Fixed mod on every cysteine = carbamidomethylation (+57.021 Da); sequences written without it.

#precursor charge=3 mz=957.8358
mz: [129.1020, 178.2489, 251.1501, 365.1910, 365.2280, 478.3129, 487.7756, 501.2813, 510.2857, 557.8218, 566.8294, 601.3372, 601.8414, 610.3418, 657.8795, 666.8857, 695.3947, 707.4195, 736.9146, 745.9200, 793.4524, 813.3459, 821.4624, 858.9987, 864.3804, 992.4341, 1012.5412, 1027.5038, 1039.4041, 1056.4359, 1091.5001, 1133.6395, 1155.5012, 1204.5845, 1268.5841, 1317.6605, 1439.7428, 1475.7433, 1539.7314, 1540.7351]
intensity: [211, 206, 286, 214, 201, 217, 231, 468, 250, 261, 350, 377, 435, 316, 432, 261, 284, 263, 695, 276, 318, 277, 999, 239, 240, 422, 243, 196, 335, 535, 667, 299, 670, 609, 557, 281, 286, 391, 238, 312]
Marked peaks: y1-H2O 129.1020 | HL internal 251.1501 | b3 365.2280 | b4 478.3129 | b10-H2O(2+) 501.2813 | b10(2+) 510.2857 | b11-H2O(2+) 557.8218 | b11(2+) 566.8294 | b12-H2O(2+) 601.3372 | b12-H2O(2+) 13C 601.8414 | b12(2+) 610.3418 | b13-H2O(2+) 657.8795 | b13(2+) 666.8857 | b14(2+) 695.3947 | b7 707.4195 | b15-H2O(2+) 736.9146 | b15(2+) 745.9200 | b16-H2O(2+) 793.4524 | y6 813.3459 | b8 821.4624 | b17(2+) 858.9987 | y7-CH4SO 864.3804 | y8-CH4SO 992.4341 | y8-NH3 1039.4041 | y8 1056.4359 | y9-CH4SO 1091.5001 | y9 1155.5012 | y10-CH4SO 1204.5845 | y10 1268.5841 | y13-CH4SO 1475.7433 | y13 1539.7314 | y13 13C 1540.7351
Suggested sequence: KVHLSAANPTLSLGTILVQDDEKM[Oxidation]M[Oxidation]K - very strong, 99%
PTMs: oxidation on M24 and oxidation on M25
Elemental formula: C123H211N33O41S2
Calculated mass: 2870.4882 Da
Intensity explained: 86%
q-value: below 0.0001

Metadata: Sample source (organism): Prevotella intermedia ATCC 25611 = DSM 20706. Sample details: strain: ATCC 25611. The peptides come from proteins digested with trypsin. What were the spectra measured on? Orbitrap Fusion Lumos.